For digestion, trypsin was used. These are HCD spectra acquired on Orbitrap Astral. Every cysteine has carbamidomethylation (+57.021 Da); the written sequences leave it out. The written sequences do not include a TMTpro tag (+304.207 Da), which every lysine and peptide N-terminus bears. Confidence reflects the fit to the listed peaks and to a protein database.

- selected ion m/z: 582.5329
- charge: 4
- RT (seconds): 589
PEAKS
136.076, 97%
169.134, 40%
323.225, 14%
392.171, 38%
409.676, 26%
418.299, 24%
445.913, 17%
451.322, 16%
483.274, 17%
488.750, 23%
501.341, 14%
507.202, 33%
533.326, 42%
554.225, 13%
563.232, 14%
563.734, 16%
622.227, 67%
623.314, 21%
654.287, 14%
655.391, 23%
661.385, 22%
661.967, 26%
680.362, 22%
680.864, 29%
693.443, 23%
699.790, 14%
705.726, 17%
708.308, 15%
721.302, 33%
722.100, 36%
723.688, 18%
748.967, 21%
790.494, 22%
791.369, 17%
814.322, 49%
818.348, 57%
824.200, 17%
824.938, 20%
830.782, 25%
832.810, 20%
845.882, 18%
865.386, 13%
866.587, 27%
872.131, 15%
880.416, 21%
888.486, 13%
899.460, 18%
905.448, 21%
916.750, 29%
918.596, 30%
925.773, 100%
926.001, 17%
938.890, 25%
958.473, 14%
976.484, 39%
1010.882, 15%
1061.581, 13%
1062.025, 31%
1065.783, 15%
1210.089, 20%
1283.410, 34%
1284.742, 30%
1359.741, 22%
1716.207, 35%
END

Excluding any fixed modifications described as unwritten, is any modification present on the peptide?
No modification to report.

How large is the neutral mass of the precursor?
Taking the proton mass 1.00728 off the m/z and then multiplying by 4 gives 2326.102 Da.

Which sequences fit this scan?
LDQEDALLGSYPVDDGCR
Certainty: 0.99

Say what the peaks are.
m/z 136.076: imm Y
m/z 392.171: y3
m/z 409.676: y7++
m/z 418.299: b1
m/z 507.202: y4
m/z 533.326: b2
m/z 554.225: y10-H2O++
m/z 563.232: y10++
m/z 563.734: y10++ iso1
m/z 622.227: y5
m/z 661.385: b3
m/z 721.302: y6
m/z 818.348: y7
m/z 905.448: b5
m/z 958.473: b6-H2O
m/z 976.484: b6

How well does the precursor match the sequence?
The theoretical value, m/z 582.5341, yields a relative error of -2.0 ppm.

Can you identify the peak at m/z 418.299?
Assignment for m/z 418.299: b1, i.e. the first residue (L), charge 1+.

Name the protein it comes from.
Tubulin-folding cofactor B (TBCB, Q99426), residues 67 to 84.